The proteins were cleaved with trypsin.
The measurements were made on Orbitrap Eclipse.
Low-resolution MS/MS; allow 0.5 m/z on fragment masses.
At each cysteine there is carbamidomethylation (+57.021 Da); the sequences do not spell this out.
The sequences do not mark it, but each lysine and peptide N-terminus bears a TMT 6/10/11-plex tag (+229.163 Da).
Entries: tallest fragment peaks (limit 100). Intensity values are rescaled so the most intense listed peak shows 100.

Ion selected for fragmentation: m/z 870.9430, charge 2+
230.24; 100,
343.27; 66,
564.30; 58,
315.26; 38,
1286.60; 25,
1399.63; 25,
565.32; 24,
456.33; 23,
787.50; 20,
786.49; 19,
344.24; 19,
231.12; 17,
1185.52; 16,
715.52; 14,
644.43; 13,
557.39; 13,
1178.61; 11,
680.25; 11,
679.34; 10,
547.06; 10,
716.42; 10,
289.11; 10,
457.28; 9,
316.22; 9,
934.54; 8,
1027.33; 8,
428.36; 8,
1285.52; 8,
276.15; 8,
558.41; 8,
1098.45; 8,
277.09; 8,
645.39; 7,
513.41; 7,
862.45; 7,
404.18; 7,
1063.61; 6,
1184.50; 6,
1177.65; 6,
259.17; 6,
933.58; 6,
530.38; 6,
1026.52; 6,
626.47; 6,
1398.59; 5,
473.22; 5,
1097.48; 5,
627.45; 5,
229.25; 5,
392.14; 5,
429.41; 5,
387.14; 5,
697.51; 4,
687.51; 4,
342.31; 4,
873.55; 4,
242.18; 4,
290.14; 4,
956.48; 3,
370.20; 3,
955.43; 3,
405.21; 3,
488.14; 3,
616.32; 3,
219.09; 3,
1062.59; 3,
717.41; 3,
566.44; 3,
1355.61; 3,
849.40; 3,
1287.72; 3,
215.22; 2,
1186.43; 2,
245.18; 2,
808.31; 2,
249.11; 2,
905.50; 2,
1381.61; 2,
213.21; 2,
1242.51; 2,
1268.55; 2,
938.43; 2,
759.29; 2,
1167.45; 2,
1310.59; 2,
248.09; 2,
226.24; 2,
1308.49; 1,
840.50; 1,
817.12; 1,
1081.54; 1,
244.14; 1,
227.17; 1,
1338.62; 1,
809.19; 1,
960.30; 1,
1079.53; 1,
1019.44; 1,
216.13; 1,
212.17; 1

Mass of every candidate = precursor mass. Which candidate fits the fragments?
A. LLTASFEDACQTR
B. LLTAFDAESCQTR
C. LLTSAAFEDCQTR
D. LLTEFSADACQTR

Candidate C. Matching b and y ions: 14 for A, 10 for B, 21 for C and 10 for D.

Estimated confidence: very high, 99%
Fragment matches:
343.27 b(1)
564.30 y(4)
315.26 a(1)
565.32 y(4)+i
456.33 b(2)
786.49 b(6)
715.52 b(5)
644.43 b(4)
557.39 b(3)
679.34 y(5)
457.28 b(2)+i
428.36 a(2)
1285.52 y(11)
276.15 y(2)
404.18 y(3)
1184.50 y(10)
1177.65 b(9)
259.17 y(2)-NH3
933.58 b(7)
1026.52 y(8)
626.47 b(4)-H2O
1398.59 y(12)
1097.48 y(9)
387.14 y(3)-NH3
697.51 b(5)-H2O
687.51 a(5)
955.43 y(7)
1062.59 b(8)
808.31 y(6)
1381.61 y(12)-NH3
809.19 y(6)+i